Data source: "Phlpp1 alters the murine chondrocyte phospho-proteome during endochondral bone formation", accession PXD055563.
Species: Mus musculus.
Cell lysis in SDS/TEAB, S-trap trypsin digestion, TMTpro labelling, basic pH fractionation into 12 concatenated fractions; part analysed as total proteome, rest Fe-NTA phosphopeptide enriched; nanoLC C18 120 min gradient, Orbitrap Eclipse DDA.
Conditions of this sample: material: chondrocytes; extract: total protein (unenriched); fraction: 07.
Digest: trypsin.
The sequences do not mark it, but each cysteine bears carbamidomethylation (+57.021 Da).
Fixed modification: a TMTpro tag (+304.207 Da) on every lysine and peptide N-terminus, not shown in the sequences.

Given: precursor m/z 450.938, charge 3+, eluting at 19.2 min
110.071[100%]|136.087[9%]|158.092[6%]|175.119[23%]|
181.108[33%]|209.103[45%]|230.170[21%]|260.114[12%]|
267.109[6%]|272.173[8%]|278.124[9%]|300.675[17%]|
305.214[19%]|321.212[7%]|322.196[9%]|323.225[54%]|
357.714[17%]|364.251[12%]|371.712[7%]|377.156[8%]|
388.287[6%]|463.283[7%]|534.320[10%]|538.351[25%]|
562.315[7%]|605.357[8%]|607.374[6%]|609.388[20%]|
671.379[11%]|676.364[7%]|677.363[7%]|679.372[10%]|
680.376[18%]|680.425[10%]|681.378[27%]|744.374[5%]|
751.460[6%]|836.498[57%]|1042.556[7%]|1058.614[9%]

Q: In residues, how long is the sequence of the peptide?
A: 8 amino acid residues.

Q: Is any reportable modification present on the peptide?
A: Modifications to report: none.

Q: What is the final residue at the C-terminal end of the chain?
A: Residue: lysine (K).

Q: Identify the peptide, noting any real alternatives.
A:
* HASAAASK (99%)

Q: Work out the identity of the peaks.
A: 110.071: Imm-H | 538.351: y2 | 609.388: y3 | 305.214: whole tag | 300.675: b3^2 | 671.379: b4 | 680.425: y4 | 371.712: b5^2 | 751.460: y5